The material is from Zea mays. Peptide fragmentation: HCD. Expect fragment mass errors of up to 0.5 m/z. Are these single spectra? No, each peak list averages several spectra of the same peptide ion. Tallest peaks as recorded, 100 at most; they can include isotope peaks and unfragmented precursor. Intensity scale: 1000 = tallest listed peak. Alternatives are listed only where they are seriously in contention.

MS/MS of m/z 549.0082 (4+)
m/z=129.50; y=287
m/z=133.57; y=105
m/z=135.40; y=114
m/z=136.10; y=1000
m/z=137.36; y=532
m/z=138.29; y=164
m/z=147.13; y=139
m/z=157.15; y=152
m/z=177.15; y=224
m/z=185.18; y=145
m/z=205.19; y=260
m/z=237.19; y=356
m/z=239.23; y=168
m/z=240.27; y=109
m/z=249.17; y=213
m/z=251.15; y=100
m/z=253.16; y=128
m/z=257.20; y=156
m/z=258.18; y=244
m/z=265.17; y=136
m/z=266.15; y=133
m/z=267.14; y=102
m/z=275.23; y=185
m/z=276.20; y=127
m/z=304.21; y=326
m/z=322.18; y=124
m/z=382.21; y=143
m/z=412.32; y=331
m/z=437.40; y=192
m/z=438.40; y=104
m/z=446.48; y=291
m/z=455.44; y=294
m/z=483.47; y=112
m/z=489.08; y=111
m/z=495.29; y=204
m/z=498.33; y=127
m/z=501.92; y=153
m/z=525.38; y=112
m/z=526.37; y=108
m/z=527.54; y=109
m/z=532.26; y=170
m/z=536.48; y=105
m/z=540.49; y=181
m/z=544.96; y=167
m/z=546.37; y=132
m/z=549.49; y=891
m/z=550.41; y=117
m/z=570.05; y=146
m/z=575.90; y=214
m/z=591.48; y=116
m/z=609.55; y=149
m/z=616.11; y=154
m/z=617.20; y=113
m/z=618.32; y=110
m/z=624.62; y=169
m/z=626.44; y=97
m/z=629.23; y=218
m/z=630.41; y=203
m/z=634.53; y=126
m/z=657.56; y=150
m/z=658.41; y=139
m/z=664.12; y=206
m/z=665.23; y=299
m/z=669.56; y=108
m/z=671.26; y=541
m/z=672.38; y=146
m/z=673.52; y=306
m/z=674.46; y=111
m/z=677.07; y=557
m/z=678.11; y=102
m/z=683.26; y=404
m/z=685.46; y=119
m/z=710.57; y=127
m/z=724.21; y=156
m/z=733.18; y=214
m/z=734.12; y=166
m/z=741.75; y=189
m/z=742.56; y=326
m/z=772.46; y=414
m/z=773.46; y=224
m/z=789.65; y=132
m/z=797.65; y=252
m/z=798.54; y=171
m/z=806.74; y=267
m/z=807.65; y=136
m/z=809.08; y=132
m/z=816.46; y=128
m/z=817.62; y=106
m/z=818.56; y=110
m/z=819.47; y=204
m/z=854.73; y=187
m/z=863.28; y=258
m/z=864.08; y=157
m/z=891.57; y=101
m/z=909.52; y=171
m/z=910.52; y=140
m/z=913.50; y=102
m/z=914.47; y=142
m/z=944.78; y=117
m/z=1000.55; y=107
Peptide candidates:
* FGTYLEHDIAHHTSGDHQK | 99%
PTMs: none | Elemental formula: C96H137N29O31 | Explained intensity: 24%
Fragment ions:
136.10 immonium Y
671.26 y6
772.46 y7
412.32 y3
673.52 y12^2
806.74 y14^2
205.19 b2
863.28 y15^2
773.46 y7+i
177.15 a2
275.23 y2
909.52 y8
616.11 y11^2
672.38 y6+i
147.13 y1
944.78 y16^2
891.57 b16^2 or y8-18